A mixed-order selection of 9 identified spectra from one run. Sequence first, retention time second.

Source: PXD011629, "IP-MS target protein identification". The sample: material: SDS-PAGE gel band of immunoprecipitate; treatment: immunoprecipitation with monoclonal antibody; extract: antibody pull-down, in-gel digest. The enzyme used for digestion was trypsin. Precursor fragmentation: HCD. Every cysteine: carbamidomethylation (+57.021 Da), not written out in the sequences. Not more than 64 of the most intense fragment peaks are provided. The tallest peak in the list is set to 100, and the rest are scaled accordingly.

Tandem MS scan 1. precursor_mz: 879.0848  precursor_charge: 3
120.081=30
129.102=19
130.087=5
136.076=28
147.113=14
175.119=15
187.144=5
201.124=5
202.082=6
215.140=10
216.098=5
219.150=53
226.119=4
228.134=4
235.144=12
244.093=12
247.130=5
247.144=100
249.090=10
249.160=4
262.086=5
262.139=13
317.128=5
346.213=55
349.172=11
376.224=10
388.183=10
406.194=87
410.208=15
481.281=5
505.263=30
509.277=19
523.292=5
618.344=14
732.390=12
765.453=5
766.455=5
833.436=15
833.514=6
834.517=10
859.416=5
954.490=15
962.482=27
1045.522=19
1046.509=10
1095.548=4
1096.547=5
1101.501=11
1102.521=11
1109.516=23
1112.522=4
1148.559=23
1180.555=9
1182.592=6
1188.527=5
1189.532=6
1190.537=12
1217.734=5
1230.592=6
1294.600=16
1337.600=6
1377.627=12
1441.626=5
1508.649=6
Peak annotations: 147.11 y1 +K, 262.14 y2 +D, 349.17 y3 +S, 406.19 y4 +G, 505.26 y5 +V, 618.34 y6 +L, 732.39 y7 +N, 833.44 y8 +T, 962.48 y9 +E, 1109.52 y10 +M[Oxidation], 1180.56 y11 +A, 1294.60 y12 +N, 1441.63 y13 +M[Oxidation], 247.14 b2 +VF, 346.21 b3 +V, 509.28 b4 +Y, 1095.55 b11, 129.10 y1-H2O, 130.09 y1-NH3, 388.18 y4-H2O, 1045.52 y10-CH4SO, 1230.59 y12-CH4SO, 1377.63 y13-CH4SO, 219.15 a2, 481.28 a4, 202.08 internal NS, 216.10 internal TN, 228.13 internal IN, 262.09 internal M[Oxidation]N, 376.22 internal VYI, 410.21 internal FVY, 523.29 internal FVYI, 120.08 imm(F), 136.08 imm(Y), 1096.55 b11 13C
Candidates, best first:
- VFVYINSGSGAVM[Oxidation]NAM[Oxidation]ETNLVGSDK - 99%
RT (min): 45.7

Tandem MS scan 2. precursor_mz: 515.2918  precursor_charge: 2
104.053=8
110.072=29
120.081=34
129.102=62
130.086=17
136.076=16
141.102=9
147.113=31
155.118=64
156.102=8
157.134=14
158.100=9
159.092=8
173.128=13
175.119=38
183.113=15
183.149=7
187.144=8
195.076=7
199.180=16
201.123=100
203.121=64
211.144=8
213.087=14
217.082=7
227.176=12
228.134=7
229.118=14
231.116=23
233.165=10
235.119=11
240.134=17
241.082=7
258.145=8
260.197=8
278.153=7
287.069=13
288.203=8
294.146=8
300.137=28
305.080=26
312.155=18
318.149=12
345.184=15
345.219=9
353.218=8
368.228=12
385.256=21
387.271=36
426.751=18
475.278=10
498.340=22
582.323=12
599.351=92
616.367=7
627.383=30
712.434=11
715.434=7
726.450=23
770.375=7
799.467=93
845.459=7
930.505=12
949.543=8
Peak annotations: 175.12 y1 +R, 288.20 y2 +I, 387.27 y3 +V, 599.35 y5 +PD, 712.43 y6 +I, 799.47 y7 +S, 930.51 y8 +M, 231.12 b2 +VM, 318.15 b3 +S, 582.32 y5-NH3, 300.14 b3-H2O, 203.12 a2, 312.16 internal PDV, 104.05 imm(M)
Candidates, best first:
- VMSIPDVIR - 99%
RT (min): 47.5

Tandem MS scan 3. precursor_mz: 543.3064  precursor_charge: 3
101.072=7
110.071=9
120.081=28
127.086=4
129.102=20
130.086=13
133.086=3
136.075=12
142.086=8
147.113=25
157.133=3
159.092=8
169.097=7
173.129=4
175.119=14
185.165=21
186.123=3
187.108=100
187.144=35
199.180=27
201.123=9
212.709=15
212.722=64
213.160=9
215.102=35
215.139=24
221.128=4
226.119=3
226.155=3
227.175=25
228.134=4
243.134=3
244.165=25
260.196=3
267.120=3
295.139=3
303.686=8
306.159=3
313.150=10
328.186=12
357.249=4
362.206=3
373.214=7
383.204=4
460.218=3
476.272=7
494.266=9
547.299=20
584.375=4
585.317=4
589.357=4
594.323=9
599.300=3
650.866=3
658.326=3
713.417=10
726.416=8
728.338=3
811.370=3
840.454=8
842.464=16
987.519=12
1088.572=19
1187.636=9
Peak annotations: 147.11 y1 +K, 260.20 y2 +I, 476.27 y4 +DT, 589.36 y5 +L, 726.42 y6 +H, 840.45 y7 +N, 987.52 y8 +F, 494.27 y8^2+, 1088.57 y9 +T, 1187.64 y10 +V, 594.32 y10^2+, 650.87 y11^2+ +L, 215.10 b2 +DV, 328.19 b3 +L, 129.10 y1-H2O, 130.09 y1-NH3, 585.32 y10-H2O^2+, 187.11 a2, 173.13 internal VT-CO, 185.17 internal VL-CO, 187.14 internal TI-CO, 199.18 internal LL-CO, 201.12 internal VT, 213.16 internal VL, 215.14 internal TI, 227.18 internal LL, 110.07 imm(H), 120.08 imm(F)
Candidates, best first:
- DVLLVTFNHLDTIK - 99%
RT (min): 55.2

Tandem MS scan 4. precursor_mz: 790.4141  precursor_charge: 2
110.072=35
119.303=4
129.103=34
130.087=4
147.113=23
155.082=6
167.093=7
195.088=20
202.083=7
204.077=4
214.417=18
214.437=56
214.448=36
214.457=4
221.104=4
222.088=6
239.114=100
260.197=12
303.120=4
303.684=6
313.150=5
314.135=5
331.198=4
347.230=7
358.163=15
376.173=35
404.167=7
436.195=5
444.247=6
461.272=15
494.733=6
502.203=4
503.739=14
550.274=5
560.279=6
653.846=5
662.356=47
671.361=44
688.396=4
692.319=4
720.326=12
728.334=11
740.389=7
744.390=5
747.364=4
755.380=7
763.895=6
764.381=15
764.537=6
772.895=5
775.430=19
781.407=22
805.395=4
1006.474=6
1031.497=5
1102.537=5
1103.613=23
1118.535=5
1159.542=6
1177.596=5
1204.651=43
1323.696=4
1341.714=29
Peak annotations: 147.11 y1 +K, 260.20 y2 +I, 347.23 y3 +S, 461.27 y4 +N, 688.40 y6 +NI, 775.43 y7 +S, 1103.61 y10 +NTL, 1204.65 y11 +T, 1341.71 y12 +H, 671.36 y12^2+, 239.11 b2 +TH, 376.17 b3 +H, 805.40 b7, 1006.47 b9 +SN, 503.74 b9^2+, 560.28 b10^2+ +I, 129.10 y1-H2O, 130.09 y1-NH3, 444.25 y4-NH3, 1323.70 y12-H2O, 662.36 y12-H2O^2+, 221.10 b2-H2O, 358.16 b3-H2O, 494.73 b9-H2O^2+, 1102.54 b10-NH3, 781.41 p-H2O^2+, 202.08 internal SN, 110.07 imm(H)
Candidates, best first:
- THHTNTLSNINSIK - 99%
RT (min): 26.2

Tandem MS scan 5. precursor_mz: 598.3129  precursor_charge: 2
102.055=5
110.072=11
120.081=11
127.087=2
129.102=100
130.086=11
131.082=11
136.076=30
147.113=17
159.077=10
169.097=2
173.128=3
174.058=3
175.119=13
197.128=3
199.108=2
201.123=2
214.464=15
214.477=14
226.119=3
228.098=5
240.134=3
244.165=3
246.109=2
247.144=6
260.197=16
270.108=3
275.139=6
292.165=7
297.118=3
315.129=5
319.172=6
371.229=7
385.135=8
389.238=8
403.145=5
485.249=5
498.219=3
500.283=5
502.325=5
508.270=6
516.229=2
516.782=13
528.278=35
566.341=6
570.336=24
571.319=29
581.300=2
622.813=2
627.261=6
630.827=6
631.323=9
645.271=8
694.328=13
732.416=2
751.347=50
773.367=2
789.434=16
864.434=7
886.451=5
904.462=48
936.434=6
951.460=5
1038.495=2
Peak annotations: 147.11 y1 +K, 260.20 y2 +L, 389.24 y3 +E, 502.33 y4 +L, 732.42 y6 +TE, 789.43 y7 +G, 904.46 y8 +D, 516.78 y9^2+ +K, 292.17 b2 +YK, 936.43 b8, 129.10 y1-H2O, 130.09 y1-NH3, 371.23 y3-H2O, 886.45 y8-H2O, 508.27 y9-NH3^2+, 275.14 b2-NH3, 403.15 internal DGTE, 102.06 imm(E), 136.08 imm(Y)
Candidates, best first:
- YKDGTELELK - 99%
RT (min): 28.7

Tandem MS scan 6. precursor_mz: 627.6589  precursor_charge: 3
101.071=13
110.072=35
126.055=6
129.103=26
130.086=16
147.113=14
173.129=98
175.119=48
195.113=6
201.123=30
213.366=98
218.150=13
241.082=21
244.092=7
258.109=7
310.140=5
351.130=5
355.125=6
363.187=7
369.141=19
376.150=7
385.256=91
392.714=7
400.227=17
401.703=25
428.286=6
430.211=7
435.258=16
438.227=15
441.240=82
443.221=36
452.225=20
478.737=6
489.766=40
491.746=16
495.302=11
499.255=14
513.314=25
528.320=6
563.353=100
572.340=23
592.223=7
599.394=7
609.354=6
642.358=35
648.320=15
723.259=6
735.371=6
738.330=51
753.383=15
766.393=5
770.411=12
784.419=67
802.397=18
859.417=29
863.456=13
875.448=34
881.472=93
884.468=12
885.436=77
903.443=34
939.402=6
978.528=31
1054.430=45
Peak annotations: 147.11 y1 +K, 218.15 y2 +A, 428.29 y4 +PL, 572.34 y6 +SG, 784.42 y8 +PD, 392.71 y8^2+, 881.47 y9 +P, 441.24 y9^2+, 978.53 y10 +P, 489.77 y10^2+, 648.32 b6, 802.40 b8 +PG, 401.70 b8^2+, 903.44 b9 +T, 452.23 b9^2+, 129.10 y1-H2O, 130.09 y1-NH3, 201.12 y2-NH3, 863.46 y9-H2O, 885.44 b9-H2O, 443.22 b9-H2O^2+, 491.75 b10-H2O^2+, 859.42 b18-NH3^2+, 875.45 a9, 195.11 internal PP, 310.14 internal PPD, 110.07 imm(H)
Candidates, best first:
- HERPAGPGTPPPDSGPLAK - 99%
Probable second peptide in the scan: SIDSNPYDTDK (2+, m/z 627.78): 363.19 y3, 738.33 y6, 939.40 y8, 1054.43 y9
RT (min): 25.0

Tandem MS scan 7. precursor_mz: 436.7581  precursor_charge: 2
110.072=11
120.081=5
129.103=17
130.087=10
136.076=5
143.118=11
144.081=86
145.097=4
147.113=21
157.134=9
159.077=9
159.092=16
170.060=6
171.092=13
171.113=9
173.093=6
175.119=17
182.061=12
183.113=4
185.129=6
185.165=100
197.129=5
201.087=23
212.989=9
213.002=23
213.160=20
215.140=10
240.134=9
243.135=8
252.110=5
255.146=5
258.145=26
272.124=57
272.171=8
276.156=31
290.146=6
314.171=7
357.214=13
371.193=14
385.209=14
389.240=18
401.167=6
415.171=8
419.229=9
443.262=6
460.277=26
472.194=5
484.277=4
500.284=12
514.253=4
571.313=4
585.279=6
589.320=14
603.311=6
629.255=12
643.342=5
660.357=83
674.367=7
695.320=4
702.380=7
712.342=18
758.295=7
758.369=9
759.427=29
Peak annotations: 147.11 y1 +K, 276.16 y2 +E, 389.24 y3 +I, 460.28 y4 +A, 589.32 y5 +E, 660.36 y6 +A, 759.43 y7 +V, 213.16 b2 +IV, 484.28 b5 +AEA, 129.10 y1-H2O, 130.09 y1-NH3, 258.15 y2-H2O, 571.31 y5-H2O, 185.17 a2, 272.12 internal AEA, 314.17 internal EAI, 371.19 internal VAEA, 385.21 internal AEAI
Candidates, best first:
- IVAEAIEK - 99%
RT (min): 27.0

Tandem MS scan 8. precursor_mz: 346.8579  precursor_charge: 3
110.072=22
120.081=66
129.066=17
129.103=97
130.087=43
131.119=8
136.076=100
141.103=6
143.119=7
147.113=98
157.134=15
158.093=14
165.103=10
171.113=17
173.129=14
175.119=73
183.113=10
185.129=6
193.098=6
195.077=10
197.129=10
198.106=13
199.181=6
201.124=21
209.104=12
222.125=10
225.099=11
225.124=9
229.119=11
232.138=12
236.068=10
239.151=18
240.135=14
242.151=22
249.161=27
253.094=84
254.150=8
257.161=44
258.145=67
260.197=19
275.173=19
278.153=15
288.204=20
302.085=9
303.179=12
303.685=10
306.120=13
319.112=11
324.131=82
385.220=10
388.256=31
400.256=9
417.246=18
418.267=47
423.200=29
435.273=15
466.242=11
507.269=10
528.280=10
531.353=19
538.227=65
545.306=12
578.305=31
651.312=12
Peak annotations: 147.11 y1 +K, 275.17 y2 +Q, 388.26 y3 +I, 239.15 y6^3+ +VDL, 253.09 b2 +DH, 324.13 b3 +A, 423.20 b4 +V, 538.23 b5 +D, 651.31 b6 +L, 129.10 y1-H2O, 130.09 y1-NH3, 257.16 y2-H2O, 258.15 y2-NH3, 306.12 b3-H2O, 225.10 a2, 110.07 imm(H)
Candidates, best first:
- DHAVDLIQK - 99%
RT (min): 28.3

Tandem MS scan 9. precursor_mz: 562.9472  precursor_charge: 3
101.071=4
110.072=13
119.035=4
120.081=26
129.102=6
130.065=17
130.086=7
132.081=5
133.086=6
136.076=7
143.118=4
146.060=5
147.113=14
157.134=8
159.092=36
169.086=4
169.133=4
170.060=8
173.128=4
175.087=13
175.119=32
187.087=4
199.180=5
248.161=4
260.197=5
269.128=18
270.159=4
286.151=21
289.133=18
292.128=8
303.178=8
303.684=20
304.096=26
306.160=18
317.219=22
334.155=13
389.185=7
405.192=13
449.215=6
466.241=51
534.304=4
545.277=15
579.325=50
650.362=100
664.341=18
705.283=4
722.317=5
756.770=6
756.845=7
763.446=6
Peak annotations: 175.12 y1 +R, 303.18 y2 +Q, 466.24 y3 +Y, 579.33 y4 +I, 650.36 y5 +A, 763.45 y6 +I, 334.16 b2 +WF, 286.15 y2-NH3, 449.22 y3-NH3, 306.16 a2, 292.13 internal YQ, 101.07 imm(Q), 120.08 imm(F), 136.08 imm(Y), 159.09 imm(W)
Candidates, best first:
- WFSTTDWIAIYQR - 99%
RT (min): 61.7